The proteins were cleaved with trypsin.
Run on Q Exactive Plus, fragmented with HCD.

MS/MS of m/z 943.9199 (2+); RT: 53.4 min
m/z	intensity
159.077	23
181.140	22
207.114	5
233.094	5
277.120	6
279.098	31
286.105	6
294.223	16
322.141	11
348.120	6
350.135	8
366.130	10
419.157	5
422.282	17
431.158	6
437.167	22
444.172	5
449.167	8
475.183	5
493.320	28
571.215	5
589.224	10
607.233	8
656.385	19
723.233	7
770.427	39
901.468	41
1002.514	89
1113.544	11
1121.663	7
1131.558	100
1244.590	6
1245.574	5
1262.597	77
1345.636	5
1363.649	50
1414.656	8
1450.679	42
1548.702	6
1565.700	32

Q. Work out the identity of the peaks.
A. 181.140 = y1 | 294.223 = y2 | 422.282 = y3 | 493.320 = y4 | 656.385 = y5 | 770.427 = y6 | 901.468 = y7 | 1002.514 = y8 | 1131.558 = y9 | 1262.597 = y10 | 1363.649 = y11 | 1450.679 = y12 | 1565.700 = y13 | 159.077 = b2 | 322.141 = b3 | 437.167 = b4 | 1113.544 = y9-H2O | 1244.590 = y10-H2O | 1245.574 = y10-NH3 | 1345.636 = y11-H2O | 419.157 = b4-H2O | 607.233 = b6-H2O | 233.094 = int. TM | 279.098 = int. YD | 348.120 = int. YDS-H2O | 350.135 = int. AYD | 366.130 = int. YDS

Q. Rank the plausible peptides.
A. SAYDSTMETMNYAQIR(+6)
Confidence in the match: 99%

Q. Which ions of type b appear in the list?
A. b2, b3 and b4.